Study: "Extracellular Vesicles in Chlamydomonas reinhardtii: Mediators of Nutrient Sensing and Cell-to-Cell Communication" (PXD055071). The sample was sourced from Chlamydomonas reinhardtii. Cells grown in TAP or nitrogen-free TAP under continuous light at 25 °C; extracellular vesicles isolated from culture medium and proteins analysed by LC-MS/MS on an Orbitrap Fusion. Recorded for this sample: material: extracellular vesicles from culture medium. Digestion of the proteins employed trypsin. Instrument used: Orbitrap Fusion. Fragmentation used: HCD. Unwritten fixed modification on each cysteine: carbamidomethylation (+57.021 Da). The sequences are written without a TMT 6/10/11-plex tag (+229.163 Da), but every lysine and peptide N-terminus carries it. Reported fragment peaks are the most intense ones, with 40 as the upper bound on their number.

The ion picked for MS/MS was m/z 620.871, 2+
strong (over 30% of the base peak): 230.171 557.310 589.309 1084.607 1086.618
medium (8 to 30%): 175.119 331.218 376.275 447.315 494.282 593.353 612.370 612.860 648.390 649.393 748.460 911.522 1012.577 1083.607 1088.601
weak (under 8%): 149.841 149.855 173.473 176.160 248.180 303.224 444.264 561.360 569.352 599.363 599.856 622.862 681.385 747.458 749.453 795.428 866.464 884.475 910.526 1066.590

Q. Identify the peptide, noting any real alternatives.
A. TYVSNAK (confident)

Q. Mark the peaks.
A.
230.171: cleaved tag
648.390: y4
331.218: b1
494.282: b2
376.275: y1
593.353: b3
447.315: y2
747.458: y5
910.526: y6
303.224: a1
561.360: y3

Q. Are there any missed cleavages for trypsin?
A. None present.